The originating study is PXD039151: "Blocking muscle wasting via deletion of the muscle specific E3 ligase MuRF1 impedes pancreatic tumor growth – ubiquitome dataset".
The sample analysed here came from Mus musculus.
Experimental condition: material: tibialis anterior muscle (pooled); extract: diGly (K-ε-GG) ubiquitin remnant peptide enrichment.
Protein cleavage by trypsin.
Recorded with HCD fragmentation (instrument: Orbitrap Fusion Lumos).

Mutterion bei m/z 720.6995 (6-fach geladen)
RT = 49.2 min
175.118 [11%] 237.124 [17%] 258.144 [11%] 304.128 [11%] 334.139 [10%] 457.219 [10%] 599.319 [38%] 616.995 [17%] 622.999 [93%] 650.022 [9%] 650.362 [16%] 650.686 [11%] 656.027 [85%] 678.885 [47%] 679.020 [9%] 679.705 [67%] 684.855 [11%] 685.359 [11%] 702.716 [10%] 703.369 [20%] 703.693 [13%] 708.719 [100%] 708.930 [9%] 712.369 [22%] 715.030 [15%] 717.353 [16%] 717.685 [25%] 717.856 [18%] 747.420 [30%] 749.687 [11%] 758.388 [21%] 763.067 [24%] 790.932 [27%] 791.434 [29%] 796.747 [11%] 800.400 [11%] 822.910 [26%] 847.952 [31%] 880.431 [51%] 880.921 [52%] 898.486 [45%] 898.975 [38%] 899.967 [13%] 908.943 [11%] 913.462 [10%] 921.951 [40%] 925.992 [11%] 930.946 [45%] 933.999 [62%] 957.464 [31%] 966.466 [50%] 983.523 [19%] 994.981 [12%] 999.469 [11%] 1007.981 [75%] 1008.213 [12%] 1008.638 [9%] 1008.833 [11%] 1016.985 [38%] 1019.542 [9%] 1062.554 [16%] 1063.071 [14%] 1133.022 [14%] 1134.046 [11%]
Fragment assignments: 175.12 (y1 +R); 678.89 (y13²⁺); 747.42 (y14²⁺ +H); 790.93 (y15²⁺ +S); 847.95 (y16²⁺ +N); 898.49 (y17²⁺ +T); 599.32 (y17³⁺); 934.00 (y18²⁺ +A); 623.00 (y18³⁺); 983.52 (y19²⁺ +V); 656.03 (y19³⁺); 679.71 (y20³⁺ +A); 1062.55 (y21²⁺ +S); 708.72 (y21³⁺); 763.07 (y22³⁺ +Y); 796.75 (y23³⁺ +T); 457.22 (b4); 800.40 (b7 +TLE); 913.46 (b8 +I); 684.86 (b12²⁺); 758.39 (b13²⁺ +F); 822.91 (b14²⁺ +E); 880.43 (b15²⁺ +D); 930.95 (b16²⁺ +T); 966.47 (b17²⁺ +A); 1016.99 (b18²⁺ +T); 921.95 (b16-H2O²⁺); 957.46 (b17-H2O²⁺); 1007.98 (b18-H2O²⁺); 1133.02 (b20-H2O²⁺); 717.69 (parent-H2O⁶⁺); 717.86 (parent-NH3⁶⁺); 258.14 (SAV internal); 685.36 (b12²⁺+i); 791.43 (y15²⁺+i)
Candidate: YGVHTLEINRANFEDTATYSAVATNSHGQVSTNAAVVVRR [99%]
Calculated mass: 4318.1479 Da
Precursor mass error: +1.3 ppm
Share of listed intensity explained: 74%
Backbone bonds with an ion: 20 of 39
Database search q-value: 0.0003
Source protein: Myomesin 2 (Myom2, Q14BI5)
Position in protein: 209-248
Neutral mass: 4318.153 Da
Order not shown by the fragments: Y1-H4, T5-E7, N9-N12, G28-R39